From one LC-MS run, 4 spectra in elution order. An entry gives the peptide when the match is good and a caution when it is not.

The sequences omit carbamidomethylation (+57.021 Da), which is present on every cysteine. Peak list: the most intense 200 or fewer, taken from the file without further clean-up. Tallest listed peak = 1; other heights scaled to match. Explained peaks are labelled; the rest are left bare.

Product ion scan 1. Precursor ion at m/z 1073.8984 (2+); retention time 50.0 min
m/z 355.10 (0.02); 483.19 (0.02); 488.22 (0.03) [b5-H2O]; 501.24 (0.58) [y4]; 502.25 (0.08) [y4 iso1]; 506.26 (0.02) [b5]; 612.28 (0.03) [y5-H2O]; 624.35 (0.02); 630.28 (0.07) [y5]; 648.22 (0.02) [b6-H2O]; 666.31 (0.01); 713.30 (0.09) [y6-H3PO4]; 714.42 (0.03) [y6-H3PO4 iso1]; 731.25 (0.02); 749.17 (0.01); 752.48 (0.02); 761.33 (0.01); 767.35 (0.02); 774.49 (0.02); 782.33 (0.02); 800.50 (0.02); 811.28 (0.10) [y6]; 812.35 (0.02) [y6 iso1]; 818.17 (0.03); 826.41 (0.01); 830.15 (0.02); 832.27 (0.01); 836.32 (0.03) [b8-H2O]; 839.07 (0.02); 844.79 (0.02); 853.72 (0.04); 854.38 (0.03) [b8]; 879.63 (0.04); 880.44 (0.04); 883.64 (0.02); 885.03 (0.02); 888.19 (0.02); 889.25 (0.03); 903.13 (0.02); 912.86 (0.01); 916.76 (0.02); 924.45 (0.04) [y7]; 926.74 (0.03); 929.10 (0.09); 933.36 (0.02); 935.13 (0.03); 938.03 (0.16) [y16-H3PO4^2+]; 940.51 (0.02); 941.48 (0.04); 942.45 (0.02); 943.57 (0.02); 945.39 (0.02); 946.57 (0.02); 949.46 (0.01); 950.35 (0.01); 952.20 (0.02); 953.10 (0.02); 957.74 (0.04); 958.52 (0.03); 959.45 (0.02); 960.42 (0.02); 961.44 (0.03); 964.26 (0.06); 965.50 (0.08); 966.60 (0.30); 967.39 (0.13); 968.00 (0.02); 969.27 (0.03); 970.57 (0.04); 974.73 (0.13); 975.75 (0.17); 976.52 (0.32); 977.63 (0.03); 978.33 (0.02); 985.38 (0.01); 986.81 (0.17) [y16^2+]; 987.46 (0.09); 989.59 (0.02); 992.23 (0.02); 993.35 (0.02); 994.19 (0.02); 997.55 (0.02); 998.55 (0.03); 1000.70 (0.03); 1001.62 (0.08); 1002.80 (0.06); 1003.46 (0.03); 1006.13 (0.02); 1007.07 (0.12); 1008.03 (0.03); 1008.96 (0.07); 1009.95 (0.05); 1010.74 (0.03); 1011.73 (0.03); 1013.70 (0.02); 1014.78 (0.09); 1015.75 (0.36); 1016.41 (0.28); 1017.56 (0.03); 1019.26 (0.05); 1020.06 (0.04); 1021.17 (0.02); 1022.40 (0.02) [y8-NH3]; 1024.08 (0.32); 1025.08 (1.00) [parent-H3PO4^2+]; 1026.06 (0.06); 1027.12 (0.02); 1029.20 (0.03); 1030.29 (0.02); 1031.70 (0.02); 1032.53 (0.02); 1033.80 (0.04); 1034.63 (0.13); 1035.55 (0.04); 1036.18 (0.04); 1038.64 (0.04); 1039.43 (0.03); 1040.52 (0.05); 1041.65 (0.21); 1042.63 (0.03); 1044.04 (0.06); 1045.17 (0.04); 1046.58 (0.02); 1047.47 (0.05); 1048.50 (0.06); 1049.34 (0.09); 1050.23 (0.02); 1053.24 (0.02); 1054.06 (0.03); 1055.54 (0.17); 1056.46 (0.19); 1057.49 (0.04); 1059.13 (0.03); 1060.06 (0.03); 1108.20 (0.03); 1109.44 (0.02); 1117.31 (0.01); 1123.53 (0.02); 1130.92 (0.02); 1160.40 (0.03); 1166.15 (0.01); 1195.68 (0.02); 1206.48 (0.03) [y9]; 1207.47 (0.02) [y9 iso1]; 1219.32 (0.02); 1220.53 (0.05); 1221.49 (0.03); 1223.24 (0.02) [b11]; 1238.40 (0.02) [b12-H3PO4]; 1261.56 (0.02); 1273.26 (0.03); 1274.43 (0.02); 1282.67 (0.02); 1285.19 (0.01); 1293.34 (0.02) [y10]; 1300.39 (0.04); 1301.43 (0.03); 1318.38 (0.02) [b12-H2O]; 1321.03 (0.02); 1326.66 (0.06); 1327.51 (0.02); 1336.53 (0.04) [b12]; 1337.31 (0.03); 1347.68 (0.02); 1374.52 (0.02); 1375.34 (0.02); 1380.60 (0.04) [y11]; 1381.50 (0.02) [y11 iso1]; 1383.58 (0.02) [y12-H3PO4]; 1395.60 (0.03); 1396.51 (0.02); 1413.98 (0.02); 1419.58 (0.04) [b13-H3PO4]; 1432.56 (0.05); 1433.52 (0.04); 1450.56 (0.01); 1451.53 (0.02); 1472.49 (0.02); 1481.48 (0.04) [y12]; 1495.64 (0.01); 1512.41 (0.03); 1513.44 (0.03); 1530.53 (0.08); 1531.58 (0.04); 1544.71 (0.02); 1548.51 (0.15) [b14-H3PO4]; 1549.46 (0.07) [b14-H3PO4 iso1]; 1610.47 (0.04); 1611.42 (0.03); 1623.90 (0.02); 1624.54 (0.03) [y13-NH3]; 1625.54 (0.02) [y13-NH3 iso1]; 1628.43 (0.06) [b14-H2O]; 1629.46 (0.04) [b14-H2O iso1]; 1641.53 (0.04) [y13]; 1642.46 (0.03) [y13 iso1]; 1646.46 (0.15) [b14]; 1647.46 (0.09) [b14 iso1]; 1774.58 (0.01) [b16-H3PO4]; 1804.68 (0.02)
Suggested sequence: SSPAYCTSSS[+79.9663]DIT[+79.9663]EPEQK - 0.60; or SSPAYCTSS[+79.9663]SDIT[+79.9663]EPEQK - 0.25; or SSPAYCTS[+79.9663]SSDIT[+79.9663]EPEQK - 0.10
Observed mass: 2145.782 Da

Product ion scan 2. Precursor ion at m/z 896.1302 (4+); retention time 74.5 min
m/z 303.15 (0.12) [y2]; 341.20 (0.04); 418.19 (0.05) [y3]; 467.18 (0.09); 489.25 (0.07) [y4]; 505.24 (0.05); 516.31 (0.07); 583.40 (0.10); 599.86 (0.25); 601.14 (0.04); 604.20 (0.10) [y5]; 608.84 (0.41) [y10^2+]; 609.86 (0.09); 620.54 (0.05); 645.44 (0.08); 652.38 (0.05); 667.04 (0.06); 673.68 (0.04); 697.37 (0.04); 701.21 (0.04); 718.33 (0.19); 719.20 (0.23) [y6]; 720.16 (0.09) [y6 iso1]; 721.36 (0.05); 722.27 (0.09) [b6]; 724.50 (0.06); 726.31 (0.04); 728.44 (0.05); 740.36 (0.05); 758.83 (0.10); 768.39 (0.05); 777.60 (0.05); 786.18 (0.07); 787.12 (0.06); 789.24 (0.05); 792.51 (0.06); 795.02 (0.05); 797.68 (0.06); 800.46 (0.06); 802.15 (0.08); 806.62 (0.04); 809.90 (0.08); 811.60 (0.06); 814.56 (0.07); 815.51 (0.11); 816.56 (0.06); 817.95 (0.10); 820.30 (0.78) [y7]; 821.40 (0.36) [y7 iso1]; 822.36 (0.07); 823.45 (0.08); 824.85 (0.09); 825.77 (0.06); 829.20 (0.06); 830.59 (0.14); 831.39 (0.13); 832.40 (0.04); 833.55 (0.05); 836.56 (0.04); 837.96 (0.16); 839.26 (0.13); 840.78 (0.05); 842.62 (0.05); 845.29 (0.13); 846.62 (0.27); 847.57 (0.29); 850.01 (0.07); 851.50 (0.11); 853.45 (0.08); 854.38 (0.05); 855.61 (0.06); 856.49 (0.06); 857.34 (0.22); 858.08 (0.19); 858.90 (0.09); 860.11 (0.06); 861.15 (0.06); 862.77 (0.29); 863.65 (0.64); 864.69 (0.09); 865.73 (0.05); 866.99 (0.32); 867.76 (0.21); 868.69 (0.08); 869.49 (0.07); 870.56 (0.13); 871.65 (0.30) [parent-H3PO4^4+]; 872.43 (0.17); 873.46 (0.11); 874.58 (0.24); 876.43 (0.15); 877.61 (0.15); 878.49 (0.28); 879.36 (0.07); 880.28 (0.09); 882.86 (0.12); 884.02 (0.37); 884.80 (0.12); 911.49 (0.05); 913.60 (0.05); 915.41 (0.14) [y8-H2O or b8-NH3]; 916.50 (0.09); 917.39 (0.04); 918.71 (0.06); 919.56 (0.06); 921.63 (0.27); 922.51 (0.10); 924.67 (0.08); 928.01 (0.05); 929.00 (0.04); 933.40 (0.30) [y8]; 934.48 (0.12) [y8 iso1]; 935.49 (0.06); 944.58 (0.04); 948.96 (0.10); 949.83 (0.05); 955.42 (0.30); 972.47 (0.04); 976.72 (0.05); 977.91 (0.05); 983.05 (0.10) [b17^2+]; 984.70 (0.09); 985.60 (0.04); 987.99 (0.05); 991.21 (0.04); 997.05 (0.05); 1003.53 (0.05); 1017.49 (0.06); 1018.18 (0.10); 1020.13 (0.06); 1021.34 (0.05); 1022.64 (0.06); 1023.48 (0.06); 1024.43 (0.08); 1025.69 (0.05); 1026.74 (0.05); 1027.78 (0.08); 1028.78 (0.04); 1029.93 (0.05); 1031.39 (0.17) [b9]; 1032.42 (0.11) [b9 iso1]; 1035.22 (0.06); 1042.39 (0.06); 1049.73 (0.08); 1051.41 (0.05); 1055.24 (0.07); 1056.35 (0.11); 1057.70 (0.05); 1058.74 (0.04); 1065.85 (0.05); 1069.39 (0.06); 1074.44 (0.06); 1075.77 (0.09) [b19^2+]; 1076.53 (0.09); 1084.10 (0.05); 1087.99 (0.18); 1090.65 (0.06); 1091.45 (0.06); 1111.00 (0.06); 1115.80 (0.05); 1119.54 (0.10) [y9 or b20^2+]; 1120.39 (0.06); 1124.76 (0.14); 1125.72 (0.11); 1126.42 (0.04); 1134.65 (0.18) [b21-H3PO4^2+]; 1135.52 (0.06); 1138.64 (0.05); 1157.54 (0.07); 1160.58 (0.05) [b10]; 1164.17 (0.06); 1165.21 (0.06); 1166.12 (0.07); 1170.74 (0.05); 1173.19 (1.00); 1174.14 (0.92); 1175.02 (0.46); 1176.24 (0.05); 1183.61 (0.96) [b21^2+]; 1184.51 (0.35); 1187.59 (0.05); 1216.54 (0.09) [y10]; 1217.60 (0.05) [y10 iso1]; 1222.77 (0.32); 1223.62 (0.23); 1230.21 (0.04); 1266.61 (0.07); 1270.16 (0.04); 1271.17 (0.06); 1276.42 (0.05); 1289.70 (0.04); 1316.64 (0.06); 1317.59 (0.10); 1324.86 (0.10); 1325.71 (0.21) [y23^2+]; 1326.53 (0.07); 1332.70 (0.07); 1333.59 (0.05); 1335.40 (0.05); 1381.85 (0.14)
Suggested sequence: GKET[+79.9663]PEPLVEEGPQS[+79.9663]PEGESQPWLTDDADQR - 0.85; or GKET[+79.9663]PEPLVEEGPQSPEGES[+79.9663]QPWLTDDADQR - 0.05
Observed mass: 3580.492 Da; Residues the ladder does not order: G1-E6, P7-L8, E11-E17, G18-E19, S20-Q21, P22-W23, Q30-R31

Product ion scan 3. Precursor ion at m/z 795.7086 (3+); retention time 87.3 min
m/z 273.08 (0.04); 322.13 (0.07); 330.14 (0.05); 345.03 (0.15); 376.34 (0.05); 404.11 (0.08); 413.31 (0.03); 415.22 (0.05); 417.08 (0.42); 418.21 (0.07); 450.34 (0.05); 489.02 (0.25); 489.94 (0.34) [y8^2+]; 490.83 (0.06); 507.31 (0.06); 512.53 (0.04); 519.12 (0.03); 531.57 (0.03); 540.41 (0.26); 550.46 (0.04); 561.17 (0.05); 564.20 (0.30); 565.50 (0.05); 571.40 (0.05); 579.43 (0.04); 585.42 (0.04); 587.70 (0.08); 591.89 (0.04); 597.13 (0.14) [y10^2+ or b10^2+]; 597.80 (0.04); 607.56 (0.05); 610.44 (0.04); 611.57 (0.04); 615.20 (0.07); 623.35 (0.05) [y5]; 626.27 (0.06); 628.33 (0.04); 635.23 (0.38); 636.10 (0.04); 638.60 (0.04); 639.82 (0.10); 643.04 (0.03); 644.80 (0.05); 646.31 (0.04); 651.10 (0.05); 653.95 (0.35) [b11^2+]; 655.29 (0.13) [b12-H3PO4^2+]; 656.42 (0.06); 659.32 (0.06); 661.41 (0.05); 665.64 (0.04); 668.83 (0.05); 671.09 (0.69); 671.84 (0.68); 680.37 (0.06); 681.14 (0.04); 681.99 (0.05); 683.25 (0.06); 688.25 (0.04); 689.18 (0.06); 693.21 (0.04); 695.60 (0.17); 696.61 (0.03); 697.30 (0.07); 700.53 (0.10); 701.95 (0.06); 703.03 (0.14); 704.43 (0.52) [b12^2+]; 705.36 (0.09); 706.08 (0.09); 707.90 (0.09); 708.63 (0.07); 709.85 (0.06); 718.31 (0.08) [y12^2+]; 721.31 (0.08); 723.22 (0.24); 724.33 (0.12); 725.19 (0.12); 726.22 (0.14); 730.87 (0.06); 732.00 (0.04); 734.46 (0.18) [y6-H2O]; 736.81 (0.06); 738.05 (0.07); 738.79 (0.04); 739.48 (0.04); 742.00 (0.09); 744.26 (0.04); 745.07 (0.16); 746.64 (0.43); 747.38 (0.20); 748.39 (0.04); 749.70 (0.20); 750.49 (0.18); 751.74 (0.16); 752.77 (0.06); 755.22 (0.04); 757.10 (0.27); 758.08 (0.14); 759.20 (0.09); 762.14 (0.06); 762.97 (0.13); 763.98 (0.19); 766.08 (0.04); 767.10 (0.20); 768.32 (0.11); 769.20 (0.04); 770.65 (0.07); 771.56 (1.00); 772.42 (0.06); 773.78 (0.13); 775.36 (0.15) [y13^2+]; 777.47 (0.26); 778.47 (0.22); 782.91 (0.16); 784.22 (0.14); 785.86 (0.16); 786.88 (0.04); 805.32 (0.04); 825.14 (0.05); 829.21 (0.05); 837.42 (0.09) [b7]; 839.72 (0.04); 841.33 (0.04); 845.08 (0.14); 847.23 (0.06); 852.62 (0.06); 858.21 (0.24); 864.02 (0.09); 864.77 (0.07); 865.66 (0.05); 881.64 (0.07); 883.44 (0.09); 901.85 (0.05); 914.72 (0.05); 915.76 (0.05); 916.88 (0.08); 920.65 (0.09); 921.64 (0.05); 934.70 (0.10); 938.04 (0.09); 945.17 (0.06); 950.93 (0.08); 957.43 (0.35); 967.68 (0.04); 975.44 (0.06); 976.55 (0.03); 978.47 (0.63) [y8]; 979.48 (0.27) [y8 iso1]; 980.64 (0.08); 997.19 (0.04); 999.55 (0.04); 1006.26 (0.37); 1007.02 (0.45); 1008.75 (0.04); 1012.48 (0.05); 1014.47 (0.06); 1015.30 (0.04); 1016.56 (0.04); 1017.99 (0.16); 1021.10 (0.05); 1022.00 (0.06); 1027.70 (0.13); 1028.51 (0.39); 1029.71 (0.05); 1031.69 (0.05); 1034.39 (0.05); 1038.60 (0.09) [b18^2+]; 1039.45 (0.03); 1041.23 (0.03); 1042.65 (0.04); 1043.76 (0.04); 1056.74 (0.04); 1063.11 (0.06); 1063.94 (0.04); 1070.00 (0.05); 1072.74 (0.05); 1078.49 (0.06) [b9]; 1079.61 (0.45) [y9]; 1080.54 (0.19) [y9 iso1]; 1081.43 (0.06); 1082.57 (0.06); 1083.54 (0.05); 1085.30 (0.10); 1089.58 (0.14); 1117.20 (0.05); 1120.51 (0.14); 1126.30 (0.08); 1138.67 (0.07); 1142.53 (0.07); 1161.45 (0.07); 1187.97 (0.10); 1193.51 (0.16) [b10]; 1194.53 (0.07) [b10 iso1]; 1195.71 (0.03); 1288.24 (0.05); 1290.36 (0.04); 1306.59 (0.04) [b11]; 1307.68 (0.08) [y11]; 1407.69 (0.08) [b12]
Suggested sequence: VAS[+79.9663]LQEELQDITPEEEIAYK - 0.90
Observed mass: 2384.104 Da; Residues the ladder does not order: V1-E7, P13-E15, E16-A18, Y19-K20

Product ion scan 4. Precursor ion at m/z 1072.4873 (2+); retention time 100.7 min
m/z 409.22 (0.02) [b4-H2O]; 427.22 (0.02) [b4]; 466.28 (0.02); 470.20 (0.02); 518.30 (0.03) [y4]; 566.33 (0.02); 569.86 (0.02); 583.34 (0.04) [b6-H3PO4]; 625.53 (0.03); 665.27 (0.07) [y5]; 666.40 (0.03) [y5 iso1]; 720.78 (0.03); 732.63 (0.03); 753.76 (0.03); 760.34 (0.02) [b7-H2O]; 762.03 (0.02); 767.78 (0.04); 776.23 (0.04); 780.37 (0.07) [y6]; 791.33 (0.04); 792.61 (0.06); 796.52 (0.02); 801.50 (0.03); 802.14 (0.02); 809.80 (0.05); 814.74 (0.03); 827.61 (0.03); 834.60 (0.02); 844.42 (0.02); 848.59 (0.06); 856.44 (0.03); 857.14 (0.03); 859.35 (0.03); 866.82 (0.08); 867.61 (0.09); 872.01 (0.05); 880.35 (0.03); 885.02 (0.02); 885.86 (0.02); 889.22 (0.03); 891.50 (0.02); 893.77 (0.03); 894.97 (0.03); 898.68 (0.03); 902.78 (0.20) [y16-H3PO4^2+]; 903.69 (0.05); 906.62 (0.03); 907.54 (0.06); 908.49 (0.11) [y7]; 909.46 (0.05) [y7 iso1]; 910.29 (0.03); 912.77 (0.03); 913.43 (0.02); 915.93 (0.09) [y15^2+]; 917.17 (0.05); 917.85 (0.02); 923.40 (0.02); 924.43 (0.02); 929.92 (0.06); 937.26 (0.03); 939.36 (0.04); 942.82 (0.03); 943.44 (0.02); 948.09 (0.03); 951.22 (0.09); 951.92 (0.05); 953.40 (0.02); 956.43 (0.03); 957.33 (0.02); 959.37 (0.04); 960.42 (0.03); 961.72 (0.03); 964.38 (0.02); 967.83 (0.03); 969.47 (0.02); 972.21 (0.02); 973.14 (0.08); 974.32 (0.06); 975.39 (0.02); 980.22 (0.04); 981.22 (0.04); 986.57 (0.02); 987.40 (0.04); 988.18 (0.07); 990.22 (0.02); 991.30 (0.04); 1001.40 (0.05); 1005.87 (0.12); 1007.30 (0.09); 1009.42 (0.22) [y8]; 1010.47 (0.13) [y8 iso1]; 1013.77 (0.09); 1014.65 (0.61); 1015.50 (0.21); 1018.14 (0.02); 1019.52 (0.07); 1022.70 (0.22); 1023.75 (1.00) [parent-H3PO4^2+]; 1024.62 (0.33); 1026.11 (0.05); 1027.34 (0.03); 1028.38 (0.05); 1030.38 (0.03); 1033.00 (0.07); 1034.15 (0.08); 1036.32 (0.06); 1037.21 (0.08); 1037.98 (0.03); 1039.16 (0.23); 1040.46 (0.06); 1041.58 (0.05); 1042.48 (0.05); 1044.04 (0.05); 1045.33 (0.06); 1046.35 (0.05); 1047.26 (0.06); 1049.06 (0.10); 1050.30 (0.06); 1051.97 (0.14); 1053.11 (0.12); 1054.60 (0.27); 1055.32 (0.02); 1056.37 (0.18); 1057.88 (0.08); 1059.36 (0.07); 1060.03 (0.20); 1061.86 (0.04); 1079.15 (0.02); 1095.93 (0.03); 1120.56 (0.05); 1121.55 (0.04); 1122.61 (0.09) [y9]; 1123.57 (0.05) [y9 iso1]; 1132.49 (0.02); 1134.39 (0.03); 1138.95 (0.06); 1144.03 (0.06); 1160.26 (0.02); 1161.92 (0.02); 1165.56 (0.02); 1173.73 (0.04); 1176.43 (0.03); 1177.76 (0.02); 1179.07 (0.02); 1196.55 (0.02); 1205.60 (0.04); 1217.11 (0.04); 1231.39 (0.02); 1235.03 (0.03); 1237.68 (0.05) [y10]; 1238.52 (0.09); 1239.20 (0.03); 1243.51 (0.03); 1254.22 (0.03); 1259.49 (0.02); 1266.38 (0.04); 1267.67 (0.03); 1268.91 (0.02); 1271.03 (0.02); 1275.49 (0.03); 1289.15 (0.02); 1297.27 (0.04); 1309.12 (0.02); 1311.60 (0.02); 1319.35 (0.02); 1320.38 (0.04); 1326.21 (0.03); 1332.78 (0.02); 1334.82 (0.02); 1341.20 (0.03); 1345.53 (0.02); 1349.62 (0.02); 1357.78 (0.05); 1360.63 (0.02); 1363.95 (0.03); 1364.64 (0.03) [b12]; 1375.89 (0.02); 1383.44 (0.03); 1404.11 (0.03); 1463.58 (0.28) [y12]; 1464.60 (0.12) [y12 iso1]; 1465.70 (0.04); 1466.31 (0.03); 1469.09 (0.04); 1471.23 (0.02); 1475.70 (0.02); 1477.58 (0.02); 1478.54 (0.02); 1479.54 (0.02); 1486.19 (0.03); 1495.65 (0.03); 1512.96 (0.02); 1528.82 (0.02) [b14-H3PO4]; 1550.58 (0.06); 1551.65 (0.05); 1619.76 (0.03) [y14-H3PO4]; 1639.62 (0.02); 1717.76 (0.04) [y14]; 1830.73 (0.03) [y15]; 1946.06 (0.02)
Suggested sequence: ELALS[+79.9663]SPEDLTQDFEELK - 0.75; or ELALSS[+79.9663]PEDLTQDFEELK - 0.20
Observed mass: 2142.960 Da

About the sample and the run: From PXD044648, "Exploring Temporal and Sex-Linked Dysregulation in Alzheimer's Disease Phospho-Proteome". Origin (species): Mus musculus. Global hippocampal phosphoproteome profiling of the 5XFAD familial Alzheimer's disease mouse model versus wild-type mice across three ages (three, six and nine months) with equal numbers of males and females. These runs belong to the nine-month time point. The sample: material: hippocampus; time: 9 months of age; extract: TiO2-enriched phosphopeptides. Cleaved with trypsin. Fragmentation was carried out by CID, with LTQ Orbitrap Elite as the instrument. Fragment tolerance: 0.5 m/z.